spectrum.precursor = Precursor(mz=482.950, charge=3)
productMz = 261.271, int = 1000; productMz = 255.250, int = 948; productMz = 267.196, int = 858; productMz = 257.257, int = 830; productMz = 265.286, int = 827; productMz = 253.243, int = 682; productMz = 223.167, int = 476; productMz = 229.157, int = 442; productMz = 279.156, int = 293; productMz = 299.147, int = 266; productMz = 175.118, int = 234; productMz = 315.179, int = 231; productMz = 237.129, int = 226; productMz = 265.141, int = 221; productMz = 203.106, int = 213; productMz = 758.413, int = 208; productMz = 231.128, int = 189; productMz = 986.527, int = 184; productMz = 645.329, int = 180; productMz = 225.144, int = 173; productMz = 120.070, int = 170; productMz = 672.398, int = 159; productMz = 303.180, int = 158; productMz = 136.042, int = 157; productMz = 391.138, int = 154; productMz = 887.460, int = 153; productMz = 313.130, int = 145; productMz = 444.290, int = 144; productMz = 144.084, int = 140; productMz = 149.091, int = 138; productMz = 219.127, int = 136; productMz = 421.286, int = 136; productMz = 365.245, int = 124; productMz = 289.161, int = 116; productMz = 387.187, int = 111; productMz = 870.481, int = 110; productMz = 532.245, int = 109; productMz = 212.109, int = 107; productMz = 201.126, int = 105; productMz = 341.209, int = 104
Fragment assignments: 175.118 (y1); 289.161 (y2); 532.245 (y4); 645.329 (y5); 672.398 (b3-NH3); 758.413 (y6); 887.460 (y7); 986.527 (y8)
Proposed sequence: [TMTpro]-RVELLNENR (fairly high)
PTMs: a TMTpro tag on the N-terminus
Molecular formula: C55[13C]7H108N18[15N]2O19
Calculated mass: 1445.8275 Da
Share of listed intensity explained: 12%
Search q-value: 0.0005
From protein: Structural maintenance of chromosomes protein (Smc4, A0A8C2MZE3)
Taxon: Cricetulus griseus
Order not shown by the fragments: N6-E7

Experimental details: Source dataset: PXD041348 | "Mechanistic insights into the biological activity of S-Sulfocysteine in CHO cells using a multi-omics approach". The sample originates from Cricetulus griseus. Sample conditions: run type: fraction series; strain: CHO-K1 GS; material: cells; extract: tryptic peptides, high pH reversed-phase fraction; fraction: fraction 2. The enzyme used for digestion was trypsin. The peptides were measured on timsTOF Pro.